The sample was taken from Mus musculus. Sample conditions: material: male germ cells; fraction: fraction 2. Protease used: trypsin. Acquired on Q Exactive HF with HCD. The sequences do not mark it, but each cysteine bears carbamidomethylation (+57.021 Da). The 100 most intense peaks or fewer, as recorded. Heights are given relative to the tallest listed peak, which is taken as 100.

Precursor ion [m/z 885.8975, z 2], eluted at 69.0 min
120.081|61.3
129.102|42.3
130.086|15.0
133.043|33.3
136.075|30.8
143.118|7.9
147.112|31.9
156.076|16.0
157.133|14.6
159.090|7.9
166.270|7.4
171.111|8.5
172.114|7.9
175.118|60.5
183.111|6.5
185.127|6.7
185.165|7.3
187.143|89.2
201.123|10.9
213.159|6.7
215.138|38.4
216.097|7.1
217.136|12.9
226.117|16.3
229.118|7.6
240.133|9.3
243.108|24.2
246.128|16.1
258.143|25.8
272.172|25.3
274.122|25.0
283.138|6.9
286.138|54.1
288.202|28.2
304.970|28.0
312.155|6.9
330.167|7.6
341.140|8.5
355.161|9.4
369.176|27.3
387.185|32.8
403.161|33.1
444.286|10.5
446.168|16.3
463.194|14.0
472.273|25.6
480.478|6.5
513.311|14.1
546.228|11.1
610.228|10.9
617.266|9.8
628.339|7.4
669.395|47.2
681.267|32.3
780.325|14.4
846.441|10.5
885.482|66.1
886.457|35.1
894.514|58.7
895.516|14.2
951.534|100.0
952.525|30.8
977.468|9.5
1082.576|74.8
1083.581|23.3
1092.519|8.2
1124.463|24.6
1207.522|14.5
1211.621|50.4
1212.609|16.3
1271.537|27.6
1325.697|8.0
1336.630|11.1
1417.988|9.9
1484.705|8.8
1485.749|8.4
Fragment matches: 156.08 [y1]; 243.11 [y2]; 463.19 [y4]; 610.23 [y5]; 681.27 [y6]; 780.33 [y7]; 1124.46 [y10]; 1271.54 [y11]; 215.14 [b2]; 330.17 [b3]; 387.19 [b4]; 546.23 [y5-CH4SO]; 617.27 [y6-CH4SO]; 312.16 [b3-H2O]; 369.18 [b4-H2O]; 187.14 [a2]; 286.14 [int LDG]; 120.08 [F immonium]; 136.08 [Y immonium]
Peptide: TLDGIFSEQVAM[Oxidation]GYSH
P(correct): 0.99
Molecular formula: C77H115N19O27S
Calculated mass: 1769.7931 Da
Intensity explained: 30%
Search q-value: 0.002
Protein match: Protein RCC2 (Rcc2, Q8BK67)
Residues: 478-493
Organism: Mus musculus
Observed mass: 1769.780 Da